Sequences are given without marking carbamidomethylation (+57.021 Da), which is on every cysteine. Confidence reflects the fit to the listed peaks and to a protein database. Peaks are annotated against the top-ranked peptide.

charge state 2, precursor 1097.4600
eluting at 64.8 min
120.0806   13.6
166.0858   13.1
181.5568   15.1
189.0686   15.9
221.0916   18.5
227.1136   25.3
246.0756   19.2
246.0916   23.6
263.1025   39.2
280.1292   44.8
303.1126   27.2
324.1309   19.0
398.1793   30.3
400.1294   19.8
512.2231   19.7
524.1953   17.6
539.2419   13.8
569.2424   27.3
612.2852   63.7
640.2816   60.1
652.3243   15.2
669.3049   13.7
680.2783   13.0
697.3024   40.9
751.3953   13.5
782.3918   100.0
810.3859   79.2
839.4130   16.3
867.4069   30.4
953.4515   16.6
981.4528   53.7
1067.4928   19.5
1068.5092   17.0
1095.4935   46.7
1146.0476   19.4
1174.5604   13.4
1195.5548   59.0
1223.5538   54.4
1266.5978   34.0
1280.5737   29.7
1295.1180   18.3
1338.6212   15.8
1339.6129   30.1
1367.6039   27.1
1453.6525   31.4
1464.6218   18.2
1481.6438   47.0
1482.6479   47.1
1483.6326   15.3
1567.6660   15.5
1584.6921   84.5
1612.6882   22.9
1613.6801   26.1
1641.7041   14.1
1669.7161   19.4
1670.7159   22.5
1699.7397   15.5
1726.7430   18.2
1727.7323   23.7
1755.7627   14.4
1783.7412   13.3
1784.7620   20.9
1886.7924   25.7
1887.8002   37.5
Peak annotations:
120.0806	imm. F
166.0858	y(1)
189.0686	internal MG
246.0916	internal NM
263.1025	y(2)-NH3
280.1292	y(2)
303.1126	internal NMG
398.1793	b(4)
512.2231	b(6)
539.2419	b(13)-H2O^2
569.2424	b(7)
612.2852	b(14)^2
640.2816	b(8)
669.3049	a(9)
680.2783	b(9)-NH3
697.3024	b(9)
782.3918	a(10)
810.3859	b(10)
839.4130	a(11)
867.4069	b(11)
953.4515	a(12)
981.4528	b(12)
1067.4928	a(13)
1095.4935	b(13)
1195.5548	a(14)
1223.5538	b(14)
1280.5737	b(15)
1339.6129	a(16)
1367.6039	b(16)
1453.6525	a(17)
1464.6218	b(17)-NH3
1481.6438	b(17)
1482.6479	b(17) 13C
1584.6921	a(18)
1612.6882	b(18)
1613.6801	b(18) 13C
1669.7161	b(19)
1670.7159	b(19) 13C
1726.7430	b(20)
1727.7323	b(20) 13C
1755.7627	a(21)
1783.7412	b(21)
Assignment: GN[Ammonia-loss]SRGGGAGLGNNQGSNMGGGMNF
Posterior probability: 0.70
Other contenders: none in contention
Neutral mass: 2192.905 Da

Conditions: The specimen is from Homo sapiens. The proteins were cleaved with chymotrypsin. Spectra were recorded on Orbitrap Eclipse using HCD fragmentation.